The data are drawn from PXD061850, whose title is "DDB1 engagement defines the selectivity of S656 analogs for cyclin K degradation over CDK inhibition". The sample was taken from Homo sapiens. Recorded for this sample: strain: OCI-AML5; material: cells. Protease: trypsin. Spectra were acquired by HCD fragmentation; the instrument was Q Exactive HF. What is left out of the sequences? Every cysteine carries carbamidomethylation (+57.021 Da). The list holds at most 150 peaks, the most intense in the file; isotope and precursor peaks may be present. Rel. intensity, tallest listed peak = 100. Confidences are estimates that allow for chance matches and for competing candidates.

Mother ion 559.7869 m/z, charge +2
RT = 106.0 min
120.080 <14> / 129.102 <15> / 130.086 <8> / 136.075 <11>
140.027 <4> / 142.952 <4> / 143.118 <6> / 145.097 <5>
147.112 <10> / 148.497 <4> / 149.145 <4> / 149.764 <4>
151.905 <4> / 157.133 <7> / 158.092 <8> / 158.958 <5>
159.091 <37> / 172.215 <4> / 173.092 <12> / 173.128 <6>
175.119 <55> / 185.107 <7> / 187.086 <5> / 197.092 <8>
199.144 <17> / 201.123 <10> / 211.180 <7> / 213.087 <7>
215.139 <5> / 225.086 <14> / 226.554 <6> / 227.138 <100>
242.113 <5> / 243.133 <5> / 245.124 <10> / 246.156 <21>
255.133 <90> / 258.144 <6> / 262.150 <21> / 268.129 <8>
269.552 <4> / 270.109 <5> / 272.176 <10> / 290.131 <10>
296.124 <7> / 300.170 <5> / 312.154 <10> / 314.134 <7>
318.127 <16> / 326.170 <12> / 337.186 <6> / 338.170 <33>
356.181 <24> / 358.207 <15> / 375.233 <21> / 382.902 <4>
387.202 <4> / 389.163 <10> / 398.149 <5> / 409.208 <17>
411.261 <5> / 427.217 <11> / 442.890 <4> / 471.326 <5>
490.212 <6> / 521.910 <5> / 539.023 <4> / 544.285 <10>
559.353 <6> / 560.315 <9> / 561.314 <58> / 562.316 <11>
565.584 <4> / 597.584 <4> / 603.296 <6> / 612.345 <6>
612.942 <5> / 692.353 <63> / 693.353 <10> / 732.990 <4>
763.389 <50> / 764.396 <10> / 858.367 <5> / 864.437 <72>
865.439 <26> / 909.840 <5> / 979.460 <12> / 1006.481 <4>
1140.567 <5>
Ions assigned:
mz,ion
145.10,int TA-CO
158.09,y1-NH3
159.09,immonium W
173.09,int TA
173.13,int LS-CO
175.12,y1
201.12,int LS
227.14,a2
245.12,y2-NH3
255.13,b2
262.15,y2
272.18,int WL-CO
290.13,int MW-CO
300.17,int WL
318.13,int MW
338.17,b3-H2O
356.18,b3
358.21,y3-NH3
375.23,y3
387.20,int WLS
389.16,int AMW
409.21,b4-H2O
427.22,b4
490.21,int TAMW
544.29,y4-NH3
692.35,y5
693.35,y5+i
763.39,y6
764.40,y6+i
864.44,y7
865.44,y7+i
979.46,y8
Best hit: [Delta:H(2)C(2)]-LDTAMWLSR (90%)
Modifications: an acetaldehyde adduct on the N-terminus
Calculated mass: 1117.5590 Da
Mass error: +0.2 ppm
Cleavages seen: 7 of 8
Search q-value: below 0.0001
From protein: Transmembrane protein 33 (TMEM33, P57088)
Position in protein: 23-31
Measured neutral mass: 1117.559 Da
Order taken from the database: M5-W6